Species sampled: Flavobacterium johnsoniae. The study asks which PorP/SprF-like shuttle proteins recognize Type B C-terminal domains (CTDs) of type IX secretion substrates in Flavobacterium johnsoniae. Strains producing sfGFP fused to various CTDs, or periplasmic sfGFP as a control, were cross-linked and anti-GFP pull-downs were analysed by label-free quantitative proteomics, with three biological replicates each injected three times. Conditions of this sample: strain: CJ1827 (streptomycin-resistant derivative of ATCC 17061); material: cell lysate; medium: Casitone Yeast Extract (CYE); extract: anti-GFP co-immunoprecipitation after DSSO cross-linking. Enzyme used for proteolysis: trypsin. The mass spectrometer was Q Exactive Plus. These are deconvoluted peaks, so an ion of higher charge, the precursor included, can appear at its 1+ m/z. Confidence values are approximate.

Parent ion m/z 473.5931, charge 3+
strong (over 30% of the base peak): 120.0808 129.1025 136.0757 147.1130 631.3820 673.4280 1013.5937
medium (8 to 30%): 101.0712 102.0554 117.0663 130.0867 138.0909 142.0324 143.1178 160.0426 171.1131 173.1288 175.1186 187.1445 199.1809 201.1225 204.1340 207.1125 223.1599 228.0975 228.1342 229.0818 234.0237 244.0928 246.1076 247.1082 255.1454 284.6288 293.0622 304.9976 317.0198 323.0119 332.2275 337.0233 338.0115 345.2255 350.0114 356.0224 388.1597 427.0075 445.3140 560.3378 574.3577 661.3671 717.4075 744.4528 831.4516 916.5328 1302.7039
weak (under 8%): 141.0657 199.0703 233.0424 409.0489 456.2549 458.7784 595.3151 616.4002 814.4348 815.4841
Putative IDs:
- QYNPTAIADLK[Carbamidomethyl]K	75%
Neutral mass: 1417.757 Da
Ions assigned: 129.10 -> y1-H2O | 631.38 -> y5 | 136.08 -> imm(Y) | 1013.59 -> y9 | 147.11 -> y1 | 130.09 -> y1-NH3 | 332.23 -> y2 | 223.16 -> y3 2+ | 388.16 -> b3-H2O | 101.07 -> a1 | 445.31 -> y3 | 560.34 -> y4 | 744.45 -> y6 | 916.53 -> y8 | 458.78 -> y8 2+ | 815.48 -> y7